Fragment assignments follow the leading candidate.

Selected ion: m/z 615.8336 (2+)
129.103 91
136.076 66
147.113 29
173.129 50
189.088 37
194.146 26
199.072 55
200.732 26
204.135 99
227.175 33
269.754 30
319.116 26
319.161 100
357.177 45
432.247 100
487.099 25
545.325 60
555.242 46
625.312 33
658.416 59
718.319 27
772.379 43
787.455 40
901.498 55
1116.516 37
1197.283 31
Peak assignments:
  147.113 y1
  204.135 y2
  319.161 y3
  432.247 y4
  545.325 y5
  658.416 y6
  787.455 y7
  901.498 y8
  129.103 y1-H2O
  199.072 b2-H2O
  555.242 b5-H2O
  189.088 a2
  227.175 LI internal
  357.177 LNE internal
Leading candidate: ESLNELILDGK, probability 0.99
Theoretical neutral mass: 1229.6503 Da
Mass error: +1.9 ppm
Cleavages seen: 8 of 10

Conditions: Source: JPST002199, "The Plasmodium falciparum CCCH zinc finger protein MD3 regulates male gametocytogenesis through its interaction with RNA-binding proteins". Recorded for this sample: organism: Plasmodium falciparum. The proteins had been digested by trypsin. Ion dissociation was performed by HCD.